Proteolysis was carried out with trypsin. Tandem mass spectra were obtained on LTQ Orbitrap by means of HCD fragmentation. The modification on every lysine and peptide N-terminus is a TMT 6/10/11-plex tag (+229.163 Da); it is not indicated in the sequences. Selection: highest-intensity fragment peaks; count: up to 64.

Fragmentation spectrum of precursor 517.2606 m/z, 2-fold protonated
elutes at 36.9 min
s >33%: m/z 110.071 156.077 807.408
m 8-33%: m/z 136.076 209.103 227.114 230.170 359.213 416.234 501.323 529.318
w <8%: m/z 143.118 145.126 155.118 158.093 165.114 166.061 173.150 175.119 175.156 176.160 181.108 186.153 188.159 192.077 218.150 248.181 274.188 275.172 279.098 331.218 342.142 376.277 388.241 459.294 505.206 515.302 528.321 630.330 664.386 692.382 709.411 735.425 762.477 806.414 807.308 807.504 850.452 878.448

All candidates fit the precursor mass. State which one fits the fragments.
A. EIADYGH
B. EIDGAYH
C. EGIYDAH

Candidate C: EGIYDAH. The b and y ion matches total 3 for A, 3 for B and 10 for C.

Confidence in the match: 0.99
Peak assignments:
ion	m/z
imm. H	110.071
imm. Y	136.076
y1	156.077
y2-H2O	209.103
y2	227.114
cleaved tag	230.170
internal-YD	279.098
a1	331.218
y3	342.142
b1	359.213
a2	388.241
b2	416.234
a3	501.323
y4	505.206
b3	529.318
a4	664.386
b4	692.382
b5	807.408
a6	850.452
b6	878.448